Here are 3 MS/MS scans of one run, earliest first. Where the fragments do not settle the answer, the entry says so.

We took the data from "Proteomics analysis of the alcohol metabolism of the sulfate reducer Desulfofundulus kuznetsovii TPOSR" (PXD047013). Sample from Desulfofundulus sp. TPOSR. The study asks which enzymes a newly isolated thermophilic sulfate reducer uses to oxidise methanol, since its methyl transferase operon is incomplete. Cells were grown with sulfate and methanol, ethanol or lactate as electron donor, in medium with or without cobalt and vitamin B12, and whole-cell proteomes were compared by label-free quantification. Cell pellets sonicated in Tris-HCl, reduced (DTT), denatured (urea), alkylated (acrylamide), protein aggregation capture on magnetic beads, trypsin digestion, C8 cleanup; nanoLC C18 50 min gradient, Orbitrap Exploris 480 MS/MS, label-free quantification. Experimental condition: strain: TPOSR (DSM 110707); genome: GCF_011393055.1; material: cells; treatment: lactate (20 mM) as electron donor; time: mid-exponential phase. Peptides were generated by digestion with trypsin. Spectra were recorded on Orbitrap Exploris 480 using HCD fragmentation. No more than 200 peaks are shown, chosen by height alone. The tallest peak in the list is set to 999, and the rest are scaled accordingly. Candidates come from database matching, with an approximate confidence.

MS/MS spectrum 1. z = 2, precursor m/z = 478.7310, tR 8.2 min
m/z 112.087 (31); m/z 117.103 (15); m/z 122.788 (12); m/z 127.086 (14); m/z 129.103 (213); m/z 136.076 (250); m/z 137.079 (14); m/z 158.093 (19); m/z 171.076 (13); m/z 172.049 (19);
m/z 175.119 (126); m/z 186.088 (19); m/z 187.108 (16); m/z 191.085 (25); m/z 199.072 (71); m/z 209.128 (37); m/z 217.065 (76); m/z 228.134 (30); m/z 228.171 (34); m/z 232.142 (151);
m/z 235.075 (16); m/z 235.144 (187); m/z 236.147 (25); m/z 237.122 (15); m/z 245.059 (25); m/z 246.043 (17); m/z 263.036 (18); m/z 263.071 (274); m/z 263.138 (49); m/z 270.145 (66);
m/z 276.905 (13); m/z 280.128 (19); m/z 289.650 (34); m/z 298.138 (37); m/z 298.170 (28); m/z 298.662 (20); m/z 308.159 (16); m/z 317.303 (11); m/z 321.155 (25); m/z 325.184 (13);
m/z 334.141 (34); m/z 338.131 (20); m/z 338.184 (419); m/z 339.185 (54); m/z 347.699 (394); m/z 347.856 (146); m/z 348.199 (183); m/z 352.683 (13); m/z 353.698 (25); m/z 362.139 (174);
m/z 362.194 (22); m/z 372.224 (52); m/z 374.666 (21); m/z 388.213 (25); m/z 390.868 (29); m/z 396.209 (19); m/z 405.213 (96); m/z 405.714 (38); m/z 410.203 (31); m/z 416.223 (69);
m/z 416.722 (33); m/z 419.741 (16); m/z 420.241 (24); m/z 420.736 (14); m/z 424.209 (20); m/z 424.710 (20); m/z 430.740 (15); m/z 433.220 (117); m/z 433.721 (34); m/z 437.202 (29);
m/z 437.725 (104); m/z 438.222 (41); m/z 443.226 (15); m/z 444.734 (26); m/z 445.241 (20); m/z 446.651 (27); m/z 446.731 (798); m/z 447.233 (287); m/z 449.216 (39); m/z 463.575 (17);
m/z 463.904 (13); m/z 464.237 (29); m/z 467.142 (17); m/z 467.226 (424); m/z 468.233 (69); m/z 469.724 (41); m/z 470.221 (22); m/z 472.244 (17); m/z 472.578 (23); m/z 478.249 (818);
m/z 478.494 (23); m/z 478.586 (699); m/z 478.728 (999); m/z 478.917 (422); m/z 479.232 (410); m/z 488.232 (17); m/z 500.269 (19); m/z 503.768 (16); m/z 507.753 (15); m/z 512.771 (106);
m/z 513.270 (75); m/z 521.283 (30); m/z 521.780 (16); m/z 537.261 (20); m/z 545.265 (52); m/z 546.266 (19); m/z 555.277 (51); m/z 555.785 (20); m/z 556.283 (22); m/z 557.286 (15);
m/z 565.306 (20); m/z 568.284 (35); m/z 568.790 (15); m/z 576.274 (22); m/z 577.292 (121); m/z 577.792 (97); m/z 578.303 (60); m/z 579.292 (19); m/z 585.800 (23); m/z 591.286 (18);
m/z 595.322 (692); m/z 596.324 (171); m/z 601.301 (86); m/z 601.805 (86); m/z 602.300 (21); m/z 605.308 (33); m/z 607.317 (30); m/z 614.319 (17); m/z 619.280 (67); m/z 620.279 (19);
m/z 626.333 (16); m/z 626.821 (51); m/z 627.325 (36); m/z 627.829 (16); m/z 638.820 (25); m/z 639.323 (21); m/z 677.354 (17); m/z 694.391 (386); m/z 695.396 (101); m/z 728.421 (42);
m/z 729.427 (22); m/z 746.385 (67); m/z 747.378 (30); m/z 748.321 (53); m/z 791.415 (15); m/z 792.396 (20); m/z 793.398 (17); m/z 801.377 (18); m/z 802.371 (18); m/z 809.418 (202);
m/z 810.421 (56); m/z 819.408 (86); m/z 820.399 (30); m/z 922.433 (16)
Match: unknown

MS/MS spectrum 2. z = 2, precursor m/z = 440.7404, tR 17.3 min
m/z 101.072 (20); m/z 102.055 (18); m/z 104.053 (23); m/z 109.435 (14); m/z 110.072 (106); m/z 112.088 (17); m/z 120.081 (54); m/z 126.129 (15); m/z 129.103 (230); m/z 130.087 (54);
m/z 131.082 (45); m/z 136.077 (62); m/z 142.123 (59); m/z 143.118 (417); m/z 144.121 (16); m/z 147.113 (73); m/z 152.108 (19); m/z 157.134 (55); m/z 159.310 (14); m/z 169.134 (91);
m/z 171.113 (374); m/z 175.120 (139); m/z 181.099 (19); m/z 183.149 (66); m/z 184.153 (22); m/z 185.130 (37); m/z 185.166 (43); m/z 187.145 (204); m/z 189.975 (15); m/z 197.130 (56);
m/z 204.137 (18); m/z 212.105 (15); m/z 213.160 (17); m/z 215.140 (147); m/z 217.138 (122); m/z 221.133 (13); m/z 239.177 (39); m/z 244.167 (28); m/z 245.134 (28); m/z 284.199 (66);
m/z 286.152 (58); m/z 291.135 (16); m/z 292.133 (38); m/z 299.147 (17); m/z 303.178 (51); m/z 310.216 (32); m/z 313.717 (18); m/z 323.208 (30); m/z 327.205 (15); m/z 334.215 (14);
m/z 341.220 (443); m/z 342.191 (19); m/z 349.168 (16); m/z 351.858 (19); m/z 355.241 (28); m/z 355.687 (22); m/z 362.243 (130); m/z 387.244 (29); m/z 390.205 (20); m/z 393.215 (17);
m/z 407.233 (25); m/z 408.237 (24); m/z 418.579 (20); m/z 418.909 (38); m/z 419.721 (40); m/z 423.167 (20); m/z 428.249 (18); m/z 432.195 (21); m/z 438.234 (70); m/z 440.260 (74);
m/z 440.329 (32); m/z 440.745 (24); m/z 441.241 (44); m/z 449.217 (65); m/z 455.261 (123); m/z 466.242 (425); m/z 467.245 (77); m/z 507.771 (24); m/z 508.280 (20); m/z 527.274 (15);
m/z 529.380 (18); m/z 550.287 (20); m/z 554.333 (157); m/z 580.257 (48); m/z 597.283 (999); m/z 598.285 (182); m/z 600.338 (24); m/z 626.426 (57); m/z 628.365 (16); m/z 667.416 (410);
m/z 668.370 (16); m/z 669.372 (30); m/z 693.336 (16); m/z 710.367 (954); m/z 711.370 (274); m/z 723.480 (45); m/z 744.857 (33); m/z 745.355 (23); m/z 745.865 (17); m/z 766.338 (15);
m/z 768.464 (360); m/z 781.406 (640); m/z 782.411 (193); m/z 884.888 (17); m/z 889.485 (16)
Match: VAIMYQR [0.95]
Peak labels:
- y1, 175.120
- y2, 303.178
- y3, 466.242
- y4, 597.283
- y4²⁺, 299.147
- y5, 710.367
- y5²⁺, 355.687
- y6, 781.406
- b2, 171.113
- b3, 284.199
- y2-NH3, 286.152
- y3-NH3, 449.217
- y4-NH3, 580.257
- y5-NH3, 693.336
- a2, 143.118
- internal-AI-CO, 157.134
- internal-AI, 185.130
- internal-IM-CO, 217.138
- internal-IM, 245.134
- internal-MYQ, 423.167
- immonium Q, 101.072
- immonium M, 104.053
- immonium R-NH3, 112.088
- immonium Y, 136.077
- a2 13C, 144.121
- y3 13C, 467.245
- y4 13C, 598.285
- y5 13C, 711.370
- y6 13C, 782.411
Probably mixed in: ITLVNPPK, charge 2, m/z 441.28; its peaks: y1 147.113, b2 215.140, y2 244.167, y3 341.220, y4 455.261, y5 554.333, y6 667.416, y7 768.464

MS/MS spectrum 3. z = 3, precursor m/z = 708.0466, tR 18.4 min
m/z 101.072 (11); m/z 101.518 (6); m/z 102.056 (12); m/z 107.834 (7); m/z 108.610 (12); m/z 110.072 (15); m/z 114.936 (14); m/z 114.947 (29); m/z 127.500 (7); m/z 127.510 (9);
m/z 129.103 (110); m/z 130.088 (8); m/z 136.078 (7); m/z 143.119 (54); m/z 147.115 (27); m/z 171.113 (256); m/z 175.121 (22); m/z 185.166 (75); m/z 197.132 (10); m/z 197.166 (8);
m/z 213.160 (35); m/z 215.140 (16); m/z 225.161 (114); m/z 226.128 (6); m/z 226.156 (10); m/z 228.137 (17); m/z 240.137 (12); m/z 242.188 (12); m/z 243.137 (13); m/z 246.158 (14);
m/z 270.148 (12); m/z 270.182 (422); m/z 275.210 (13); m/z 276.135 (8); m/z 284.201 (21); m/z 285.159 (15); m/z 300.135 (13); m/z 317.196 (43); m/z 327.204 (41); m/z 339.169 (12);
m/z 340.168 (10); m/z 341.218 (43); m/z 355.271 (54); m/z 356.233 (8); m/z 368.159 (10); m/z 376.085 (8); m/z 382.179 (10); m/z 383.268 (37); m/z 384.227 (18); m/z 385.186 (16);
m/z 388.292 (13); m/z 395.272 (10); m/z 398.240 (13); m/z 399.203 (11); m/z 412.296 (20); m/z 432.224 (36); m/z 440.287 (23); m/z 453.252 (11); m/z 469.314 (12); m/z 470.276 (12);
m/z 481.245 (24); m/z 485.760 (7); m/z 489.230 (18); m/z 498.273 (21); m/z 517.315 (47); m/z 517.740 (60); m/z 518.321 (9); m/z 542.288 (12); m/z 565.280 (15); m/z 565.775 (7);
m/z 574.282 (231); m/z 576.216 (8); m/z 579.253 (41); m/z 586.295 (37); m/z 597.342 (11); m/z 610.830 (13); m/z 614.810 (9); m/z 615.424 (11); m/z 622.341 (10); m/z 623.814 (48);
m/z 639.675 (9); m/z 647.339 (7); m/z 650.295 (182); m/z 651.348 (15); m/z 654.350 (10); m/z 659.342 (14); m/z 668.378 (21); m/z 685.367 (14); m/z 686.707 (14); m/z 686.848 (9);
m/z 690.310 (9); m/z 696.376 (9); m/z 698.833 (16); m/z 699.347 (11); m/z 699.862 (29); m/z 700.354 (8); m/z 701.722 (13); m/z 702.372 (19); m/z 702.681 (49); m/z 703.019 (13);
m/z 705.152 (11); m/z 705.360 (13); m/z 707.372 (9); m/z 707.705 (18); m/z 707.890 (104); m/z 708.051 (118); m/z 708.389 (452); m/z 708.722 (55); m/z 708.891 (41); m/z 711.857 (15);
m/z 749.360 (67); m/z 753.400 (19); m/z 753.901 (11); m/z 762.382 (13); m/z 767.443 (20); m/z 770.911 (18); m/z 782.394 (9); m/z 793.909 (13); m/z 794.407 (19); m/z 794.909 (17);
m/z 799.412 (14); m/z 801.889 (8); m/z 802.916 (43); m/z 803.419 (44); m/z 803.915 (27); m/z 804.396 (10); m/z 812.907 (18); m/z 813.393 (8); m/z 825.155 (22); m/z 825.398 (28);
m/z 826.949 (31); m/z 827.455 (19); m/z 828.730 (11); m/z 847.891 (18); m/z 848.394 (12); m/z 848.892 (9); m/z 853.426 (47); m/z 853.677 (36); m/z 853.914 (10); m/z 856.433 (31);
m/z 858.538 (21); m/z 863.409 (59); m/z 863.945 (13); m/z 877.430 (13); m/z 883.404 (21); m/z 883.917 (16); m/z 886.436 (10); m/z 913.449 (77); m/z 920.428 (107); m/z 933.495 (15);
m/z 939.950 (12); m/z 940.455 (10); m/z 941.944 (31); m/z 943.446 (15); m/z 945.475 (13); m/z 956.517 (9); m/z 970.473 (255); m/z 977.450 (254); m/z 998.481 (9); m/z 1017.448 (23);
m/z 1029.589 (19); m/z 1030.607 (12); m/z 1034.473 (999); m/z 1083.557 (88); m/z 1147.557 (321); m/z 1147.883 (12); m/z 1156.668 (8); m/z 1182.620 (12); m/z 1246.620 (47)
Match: no reliable match
Seems to contain ions of: VAVLGGGNVAM[+15.9949]DAAR, charge 2, m/z 708.87; its peaks: b2 171.113, y2 246.158, b3 270.182, y3 317.196, b4 383.268, y4 432.224, b5 440.287, y5 579.253, y6 650.295, y7 749.360, b9 767.443, y8 863.409, y9 920.428, y10 977.450, y11 1034.473, y12 1147.557, y13 1246.620